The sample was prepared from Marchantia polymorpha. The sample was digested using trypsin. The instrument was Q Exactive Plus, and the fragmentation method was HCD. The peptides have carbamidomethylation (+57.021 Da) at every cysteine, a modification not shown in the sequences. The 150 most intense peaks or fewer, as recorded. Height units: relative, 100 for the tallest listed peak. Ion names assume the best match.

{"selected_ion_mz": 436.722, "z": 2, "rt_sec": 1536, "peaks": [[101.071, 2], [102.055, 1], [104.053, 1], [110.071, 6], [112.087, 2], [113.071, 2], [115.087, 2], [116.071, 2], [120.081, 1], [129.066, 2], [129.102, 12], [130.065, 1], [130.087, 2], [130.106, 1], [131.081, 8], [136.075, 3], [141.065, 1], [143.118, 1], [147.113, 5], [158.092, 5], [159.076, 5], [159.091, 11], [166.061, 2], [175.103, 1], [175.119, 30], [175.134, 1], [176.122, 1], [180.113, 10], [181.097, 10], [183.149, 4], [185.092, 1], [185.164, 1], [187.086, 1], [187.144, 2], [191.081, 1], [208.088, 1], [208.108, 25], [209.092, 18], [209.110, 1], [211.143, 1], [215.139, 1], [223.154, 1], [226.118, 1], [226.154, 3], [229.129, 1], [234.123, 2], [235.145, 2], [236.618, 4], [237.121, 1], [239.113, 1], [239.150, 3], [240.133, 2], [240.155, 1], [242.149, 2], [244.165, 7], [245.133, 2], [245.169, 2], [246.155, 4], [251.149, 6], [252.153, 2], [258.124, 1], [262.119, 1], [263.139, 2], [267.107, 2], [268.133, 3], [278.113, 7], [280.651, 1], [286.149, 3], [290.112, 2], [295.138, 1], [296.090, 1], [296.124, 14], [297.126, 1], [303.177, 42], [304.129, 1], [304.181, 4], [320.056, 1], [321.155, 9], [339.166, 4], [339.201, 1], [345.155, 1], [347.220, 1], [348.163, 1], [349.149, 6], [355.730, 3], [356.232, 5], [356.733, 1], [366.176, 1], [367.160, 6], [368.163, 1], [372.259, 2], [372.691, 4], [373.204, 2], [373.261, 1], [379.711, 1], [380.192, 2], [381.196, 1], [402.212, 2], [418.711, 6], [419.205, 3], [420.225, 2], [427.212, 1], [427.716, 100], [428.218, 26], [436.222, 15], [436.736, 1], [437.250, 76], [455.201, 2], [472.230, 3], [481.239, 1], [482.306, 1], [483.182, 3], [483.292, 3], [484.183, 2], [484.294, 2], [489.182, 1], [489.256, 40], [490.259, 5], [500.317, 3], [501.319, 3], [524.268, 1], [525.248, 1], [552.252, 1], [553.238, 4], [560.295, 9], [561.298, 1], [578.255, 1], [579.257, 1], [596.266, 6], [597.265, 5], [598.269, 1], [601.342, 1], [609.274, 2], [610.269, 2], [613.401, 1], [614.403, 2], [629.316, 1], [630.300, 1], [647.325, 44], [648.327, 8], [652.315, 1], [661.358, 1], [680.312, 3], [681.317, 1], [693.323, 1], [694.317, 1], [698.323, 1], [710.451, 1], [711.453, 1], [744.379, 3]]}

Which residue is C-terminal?
Arginine, symbol R.

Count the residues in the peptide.
The peptide has 8 residues.

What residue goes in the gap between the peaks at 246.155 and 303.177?
The difference is 57.022, which corresponds to glycine (G), residue mass 57.021.

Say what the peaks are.
175.119	y1 +R
246.155	y2 +A
303.177	y3 +G
489.256	y4 +W
245.133	y4++
560.295	y5 +A
280.651	y5++
647.325	y6 +S
744.379	y7 +P
372.691	y7++
226.118	b2 +QP
698.323	b7
158.092	y1-NH3
229.129	y2-NH3
286.149	y3-NH3
472.230	y4-NH3
236.618	y4-NH3++
629.316	y6-H2O
630.300	y6-NH3
208.108	b2-H2O
209.092	b2-NH3
295.138	b3-H2O
296.124	b3-NH3
366.176	b4-H2O
367.160	b4-NH3
552.252	b5-H2O
553.238	b5-NH3
609.274	b6-H2O
680.312	b7-H2O
101.071	a1
427.716	precursor-H2O++
129.066	int GA
131.081	int SA-CO
141.065	int SA-H2O
159.076	int SA
185.092	int PS
258.124	int AW
345.155	int SAW
112.087	imm. R-NH3
159.091	imm. W
176.122	y1 M+1
209.110	b2-H2O M+1
237.121	y4-NH3++ M+1
297.126	b3-NH3 M+1
304.181	y3 M+1
368.163	b4-NH3 M+1
428.218	precursor-H2O++ M+1
490.259	y4 M+1
561.298	y5 M+1
648.327	y6 M+1
681.317	b7-H2O M+1

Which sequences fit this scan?
QPSAWGAR, 0.99
Likely interfering peptide: LHETDPLQKPK, 3+, precursor 435.91. Ions: y1 147.113, y2 244.165, b2 251.149, y3 372.259, b3 380.192, b4 481.239, y4 500.317, b5 596.266, y5 613.401, b6 693.323, y6 710.451